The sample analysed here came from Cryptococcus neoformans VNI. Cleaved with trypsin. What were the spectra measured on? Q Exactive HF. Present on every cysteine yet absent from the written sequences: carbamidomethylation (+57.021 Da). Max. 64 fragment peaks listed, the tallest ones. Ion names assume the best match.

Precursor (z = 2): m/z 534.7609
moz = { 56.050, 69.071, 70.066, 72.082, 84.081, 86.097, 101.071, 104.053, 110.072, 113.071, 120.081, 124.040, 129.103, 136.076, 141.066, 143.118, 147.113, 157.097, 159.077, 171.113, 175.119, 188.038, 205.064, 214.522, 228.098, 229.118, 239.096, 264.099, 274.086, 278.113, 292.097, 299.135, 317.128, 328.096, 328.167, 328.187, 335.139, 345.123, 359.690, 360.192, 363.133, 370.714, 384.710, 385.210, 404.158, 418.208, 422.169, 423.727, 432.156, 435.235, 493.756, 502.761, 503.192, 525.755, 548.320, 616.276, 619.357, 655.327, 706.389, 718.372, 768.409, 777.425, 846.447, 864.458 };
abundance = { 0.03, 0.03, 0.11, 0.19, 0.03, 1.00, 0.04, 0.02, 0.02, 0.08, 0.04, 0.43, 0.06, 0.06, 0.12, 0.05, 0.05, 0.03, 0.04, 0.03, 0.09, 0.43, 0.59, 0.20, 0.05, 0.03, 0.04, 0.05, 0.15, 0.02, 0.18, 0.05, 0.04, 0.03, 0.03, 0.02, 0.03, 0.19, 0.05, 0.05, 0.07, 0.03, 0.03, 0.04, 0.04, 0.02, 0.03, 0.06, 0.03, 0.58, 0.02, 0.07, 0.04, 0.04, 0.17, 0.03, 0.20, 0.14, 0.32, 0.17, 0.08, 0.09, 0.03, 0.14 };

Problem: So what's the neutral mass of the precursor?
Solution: 1067.507 Da, which is the difference m/z − 1.00728 multiplied by 2.

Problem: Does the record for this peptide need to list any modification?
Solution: Yep: oxidation on M2.

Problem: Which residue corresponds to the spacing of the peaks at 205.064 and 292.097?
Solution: The gap comes to 87.033. The residue that fits is serine (S), residue mass 87.032.

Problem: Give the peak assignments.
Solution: 70.066 [Imm-P], 86.097 [Imm-L/I], 104.053 [Imm-M], 136.076 [Imm-Y], 141.066 [b2-CH4SO], 159.077 [internal SA], 175.119 [y1], 205.064 [b2], 228.098 [b3-CH4SO], 264.099 [a3], 274.086 [b3-H2O], 292.097 [b3], 299.135 [b4-CH4SO], 335.139 [a4], 345.123 [b4-H2O], 363.133 [b4], 418.208 [y3-NH3], 423.727 [y8-H2O^2], 432.156 [b5-H2O], 435.235 [y3], 502.761 [precursor-CH4SO^2], 503.192 [b6-H2O], 525.755 [precursor-H2O^2], 548.320 [y4], 616.276 [b7-H2O], 619.357 [y5], 706.389 [y6], 777.425 [y7], 846.447 [y8-H2O], 864.458 [y8]

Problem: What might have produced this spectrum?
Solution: GM[Oxidation]SASALPYR
Match confidence: very high, 99%
Next best: none in contention

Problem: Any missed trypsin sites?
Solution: No, none.

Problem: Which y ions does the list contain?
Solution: y1, y3, y4, y5, y6, y7 and y8.

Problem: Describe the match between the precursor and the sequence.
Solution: m/z calculated: 534.7608. Resulting error: +0.2 ppm.